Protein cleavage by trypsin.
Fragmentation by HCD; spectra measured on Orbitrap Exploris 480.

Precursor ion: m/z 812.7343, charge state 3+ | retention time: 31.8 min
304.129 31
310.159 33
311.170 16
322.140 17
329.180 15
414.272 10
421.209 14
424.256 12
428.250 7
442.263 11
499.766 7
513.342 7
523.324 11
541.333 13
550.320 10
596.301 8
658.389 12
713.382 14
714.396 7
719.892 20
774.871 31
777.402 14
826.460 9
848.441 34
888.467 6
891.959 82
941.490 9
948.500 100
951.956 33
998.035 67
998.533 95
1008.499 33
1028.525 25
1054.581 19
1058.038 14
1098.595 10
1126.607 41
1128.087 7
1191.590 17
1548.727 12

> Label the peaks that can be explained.
550.320 y5 | 713.382 y6 | 826.460 y7 | 941.490 y8 | 1028.525 y9 | 1191.590 y10 | 596.301 y10 2+ | 1548.727 y14 | 774.871 y14 2+ | 951.956 y15 2+ | 1008.499 y16 2+ | 1058.038 y17 2+ | 322.140 b3 | 421.209 b4 | 888.467 b6 | 304.129 b3-H2O

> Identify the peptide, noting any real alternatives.
SSFVLK(+226.08)GGGWYSDLYSSTKK
Conf.: good

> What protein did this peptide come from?
Zinc ribbon domain-containing protein (HNV28_26150, A0A7Y4IM41), residues 45 to 64.

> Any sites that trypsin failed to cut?
Missed sites: 1, after K19.

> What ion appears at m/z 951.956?
mz=951.956; ion=y15 2+; description=the last 15 residues (KGGGWYSDLYSSTKK), charge 2+

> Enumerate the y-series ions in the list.
y5, y6, y7, y8, y9, y10, y14, y15, y16 and y17.